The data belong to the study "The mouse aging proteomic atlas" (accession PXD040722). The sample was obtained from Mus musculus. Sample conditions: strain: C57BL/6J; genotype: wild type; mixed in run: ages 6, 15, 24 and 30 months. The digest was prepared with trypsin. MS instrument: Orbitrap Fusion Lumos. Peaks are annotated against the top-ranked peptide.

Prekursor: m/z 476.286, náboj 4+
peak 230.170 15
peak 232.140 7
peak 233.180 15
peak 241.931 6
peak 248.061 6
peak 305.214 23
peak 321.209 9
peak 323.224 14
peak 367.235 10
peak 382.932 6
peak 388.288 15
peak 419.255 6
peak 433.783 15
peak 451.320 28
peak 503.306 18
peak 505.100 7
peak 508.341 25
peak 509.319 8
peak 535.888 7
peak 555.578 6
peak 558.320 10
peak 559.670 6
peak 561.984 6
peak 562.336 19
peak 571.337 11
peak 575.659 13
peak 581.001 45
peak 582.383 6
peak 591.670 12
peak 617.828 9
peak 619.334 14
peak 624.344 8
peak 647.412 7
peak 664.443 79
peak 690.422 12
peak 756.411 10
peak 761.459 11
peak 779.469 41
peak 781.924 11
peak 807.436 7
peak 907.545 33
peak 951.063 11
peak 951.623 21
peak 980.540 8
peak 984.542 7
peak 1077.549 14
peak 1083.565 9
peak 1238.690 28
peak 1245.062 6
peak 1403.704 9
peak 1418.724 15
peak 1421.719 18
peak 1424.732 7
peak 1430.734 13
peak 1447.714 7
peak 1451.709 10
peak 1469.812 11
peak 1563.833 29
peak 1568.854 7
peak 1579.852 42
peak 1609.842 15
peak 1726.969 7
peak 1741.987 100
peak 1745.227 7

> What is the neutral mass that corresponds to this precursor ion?
The value is 1901.115 Da, the product of (m/z − 1.00728) and 4.

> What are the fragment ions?
y1 +K[TMTpro]: 451.320
y2 +G: 508.341
y3 +R: 664.443
y4 +D: 779.469
b2 2+ +[TMTpro]-K[TMTpro]E: 433.783
b4 2+ +QE: 562.336
b5 +D: 1238.690
y3-NH3: 647.412
y4-H2O: 761.459
cleaved tag: 305.214

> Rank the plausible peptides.
[TMTpro]-K[TMTpro]EQEDRGK[TMTpro], confident

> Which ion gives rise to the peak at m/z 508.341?
For m/z 508.341, the assignment is y2: the last 2 residues (GK), charge 1+.

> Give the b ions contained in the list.
b2, b4 and b5.